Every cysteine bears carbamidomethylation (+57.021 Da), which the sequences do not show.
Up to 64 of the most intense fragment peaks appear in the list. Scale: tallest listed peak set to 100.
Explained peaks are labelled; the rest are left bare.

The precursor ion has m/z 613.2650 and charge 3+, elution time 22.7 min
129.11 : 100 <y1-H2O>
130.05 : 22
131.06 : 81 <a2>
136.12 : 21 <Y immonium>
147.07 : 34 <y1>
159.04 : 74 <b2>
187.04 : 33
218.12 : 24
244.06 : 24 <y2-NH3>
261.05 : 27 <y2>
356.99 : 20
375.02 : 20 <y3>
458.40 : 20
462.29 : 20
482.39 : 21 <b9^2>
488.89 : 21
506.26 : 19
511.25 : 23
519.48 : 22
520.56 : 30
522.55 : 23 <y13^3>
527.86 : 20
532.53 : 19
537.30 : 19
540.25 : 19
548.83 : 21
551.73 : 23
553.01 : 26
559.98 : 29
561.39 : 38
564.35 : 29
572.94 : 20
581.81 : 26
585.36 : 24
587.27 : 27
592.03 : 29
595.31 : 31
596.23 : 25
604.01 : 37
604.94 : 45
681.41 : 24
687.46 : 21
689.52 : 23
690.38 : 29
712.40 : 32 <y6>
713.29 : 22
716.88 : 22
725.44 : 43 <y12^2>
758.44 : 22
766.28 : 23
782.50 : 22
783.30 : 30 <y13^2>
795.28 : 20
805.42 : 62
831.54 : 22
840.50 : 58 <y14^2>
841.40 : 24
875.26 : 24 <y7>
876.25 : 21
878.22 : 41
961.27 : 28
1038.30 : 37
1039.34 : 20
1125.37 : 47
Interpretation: SADDACTNQYHSINNK
Reliability: very high
Modifications: only the fixed ones
Chemical formula: C73H112N24O30S
Error: +1.9 ppm
Share of listed intensity explained: 32%
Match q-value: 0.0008
Species: Exaiptasia diaphana
Observed mass: 1836.773 Da
Order not fixed by the main ion series: S1-A2, A5-Q9, H11-I13

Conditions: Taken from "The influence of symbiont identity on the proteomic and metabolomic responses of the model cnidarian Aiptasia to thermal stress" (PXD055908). This sample is of Exaiptasia diaphana origin. The study asks how the identity of the dinoflagellate symbiont (native Breviolum minutum versus non-native Symbiodinium microadriaticum or Durusdinium trenchii) shapes the host proteome and metabolome response of the anemone Aiptasia to heat stress. Inoculated anemones were kept at control temperature or ramped to 32 °C, with 5 replicate jars per symbiont and temperature, and the host fraction was analysed. Sample details: material: host tissue fraction (symbionts removed). The peptides result from digestion with trypsin. Recorded with HCD fragmentation (instrument: Orbitrap Fusion Lumos). Fragment tolerance: 0.5 m/z.